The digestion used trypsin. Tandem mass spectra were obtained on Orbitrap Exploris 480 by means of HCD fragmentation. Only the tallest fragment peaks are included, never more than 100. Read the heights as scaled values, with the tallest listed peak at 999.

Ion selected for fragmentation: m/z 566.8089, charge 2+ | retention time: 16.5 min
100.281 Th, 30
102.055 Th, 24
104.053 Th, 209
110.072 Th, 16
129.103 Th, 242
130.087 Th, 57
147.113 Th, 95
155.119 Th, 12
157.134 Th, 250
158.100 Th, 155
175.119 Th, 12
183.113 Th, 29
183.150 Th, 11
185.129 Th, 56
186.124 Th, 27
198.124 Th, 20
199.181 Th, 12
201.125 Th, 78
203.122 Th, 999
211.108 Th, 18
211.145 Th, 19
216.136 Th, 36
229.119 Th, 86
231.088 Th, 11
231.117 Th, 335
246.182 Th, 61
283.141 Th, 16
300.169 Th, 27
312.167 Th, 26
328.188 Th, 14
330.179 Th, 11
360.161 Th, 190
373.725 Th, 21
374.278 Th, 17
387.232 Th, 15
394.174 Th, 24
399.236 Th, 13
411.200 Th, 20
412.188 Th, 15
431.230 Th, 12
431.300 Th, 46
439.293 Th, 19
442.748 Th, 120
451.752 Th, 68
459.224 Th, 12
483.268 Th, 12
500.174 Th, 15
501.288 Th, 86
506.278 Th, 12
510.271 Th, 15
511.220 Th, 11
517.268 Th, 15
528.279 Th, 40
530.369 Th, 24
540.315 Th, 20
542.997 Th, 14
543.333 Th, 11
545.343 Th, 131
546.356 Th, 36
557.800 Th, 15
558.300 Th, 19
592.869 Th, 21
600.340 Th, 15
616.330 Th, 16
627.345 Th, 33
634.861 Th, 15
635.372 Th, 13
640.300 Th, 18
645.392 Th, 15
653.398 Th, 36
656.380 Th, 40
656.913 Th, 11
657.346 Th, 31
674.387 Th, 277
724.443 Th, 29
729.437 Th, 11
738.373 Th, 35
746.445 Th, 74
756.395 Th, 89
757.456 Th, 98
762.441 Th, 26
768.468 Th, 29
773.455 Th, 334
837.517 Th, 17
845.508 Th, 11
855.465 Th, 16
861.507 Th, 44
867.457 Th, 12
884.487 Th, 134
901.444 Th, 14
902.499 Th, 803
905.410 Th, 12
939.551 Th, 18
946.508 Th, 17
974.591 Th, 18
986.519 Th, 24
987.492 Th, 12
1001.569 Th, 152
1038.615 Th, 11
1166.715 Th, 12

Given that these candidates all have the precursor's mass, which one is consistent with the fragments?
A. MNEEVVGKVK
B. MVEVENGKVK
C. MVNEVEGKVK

B

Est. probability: 0.99
Fragment matches:
  102.055 imm. E
  104.053 imm. M
  129.103 y1-H2O
  130.087 y1-NH3
  147.113 y1
  186.124 internal GK
  201.125 internal VE-CO
  203.122 a2
  211.108 internal VE-H2O
  229.119 internal VE
  231.117 b2
  246.182 y2
  300.169 internal NGK
  328.188 internal VEV
  360.161 b3
  374.278 y3
  387.232 y7 2+
  399.236 internal NGKV
  431.300 y4
  442.748 y8-H2O 2+
  451.752 y8 2+
  501.288 y9 2+
  545.343 y5
  557.800 p-H2O 2+
  558.300 p-NH3 2+
  656.380 y6-H2O
  674.387 y6
  773.455 y7
  884.487 y8-H2O
  902.499 y8
  1001.569 y9